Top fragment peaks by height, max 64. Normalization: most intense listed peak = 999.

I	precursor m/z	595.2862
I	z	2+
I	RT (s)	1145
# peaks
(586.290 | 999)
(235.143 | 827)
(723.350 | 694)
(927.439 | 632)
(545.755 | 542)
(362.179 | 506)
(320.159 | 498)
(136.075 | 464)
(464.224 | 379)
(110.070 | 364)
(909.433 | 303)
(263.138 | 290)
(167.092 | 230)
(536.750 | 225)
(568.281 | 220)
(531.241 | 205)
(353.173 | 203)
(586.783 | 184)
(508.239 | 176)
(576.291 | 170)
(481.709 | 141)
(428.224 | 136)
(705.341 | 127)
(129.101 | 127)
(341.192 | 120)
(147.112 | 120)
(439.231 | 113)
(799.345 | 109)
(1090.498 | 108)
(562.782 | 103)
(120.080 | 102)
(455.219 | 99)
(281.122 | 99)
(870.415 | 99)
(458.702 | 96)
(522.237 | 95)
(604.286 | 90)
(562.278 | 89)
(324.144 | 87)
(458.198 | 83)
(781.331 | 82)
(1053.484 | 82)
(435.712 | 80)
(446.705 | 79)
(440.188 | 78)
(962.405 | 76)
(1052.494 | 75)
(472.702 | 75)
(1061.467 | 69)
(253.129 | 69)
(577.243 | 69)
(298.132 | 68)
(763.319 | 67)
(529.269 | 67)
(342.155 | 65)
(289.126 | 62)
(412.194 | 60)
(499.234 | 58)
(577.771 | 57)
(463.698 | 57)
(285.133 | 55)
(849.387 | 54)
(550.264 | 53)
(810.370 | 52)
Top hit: VYGFHGTSH(cam)K
Confidence: 90%
Chemical formula: C54H76N16O15
Precursor mass error: -8.2 ppm
Cleavages seen: 9 of 9
Protein match: Acetate kinase (ackA, A5FE24)
Location: 175-184
Assignments:
| m/z | ion |
|---|---|
| 110.07 | H immonium |
| 120.08 | F immonium |
| 129.10 | y1-H2O |
| 136.08 | Y immonium |
| 147.11 | y1 |
| 235.14 | a2 |
| 263.14 | b2 |
| 285.13 | y5-NH3++ |
| 320.16 | b3 |
| 341.19 | y2 |
| 342.16 | int GFH |
| 353.17 | y6-H2O++ |
| 362.18 | y6++ |
| 428.22 | y3 |
| 435.71 | y7++ |
| 440.19 | int GTSH(cam) |
| 455.22 | y8-H2O++ |
| 464.22 | y8++ |
| 522.24 | b9++ |
| 529.27 | y4 |
| 536.75 | y9-H2O++ |
| 545.76 | y9++ |
| 568.28 | y5-H2O |
| 576.29 | a5 |
| 586.29 | y5 |
| 604.29 | b5 |
| 705.34 | y6-H2O |
| 723.35 | y6 |
| 849.39 | b8 |
| 870.42 | y7 |
| 909.43 | y8-H2O |
| 927.44 | y8 |
| 1090.50 | y9 |

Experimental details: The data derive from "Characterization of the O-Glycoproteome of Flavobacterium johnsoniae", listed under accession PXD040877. The sample was prepared from Flavobacterium johnsoniae UW101. Cells fractionated into membrane, soluble and culture fluid; SDS-PAGE, 12 gel bands excised, in-gel trypsin digestion; label-free LC-MS/MS on Orbitrap Fusion Lumos. Sample conditions: strain: UW101; material: soluble fraction; extract: SDS-PAGE gel bands, trypsin digest. The protein sample was treated with trypsin for digestion. Measured on Orbitrap Fusion Lumos.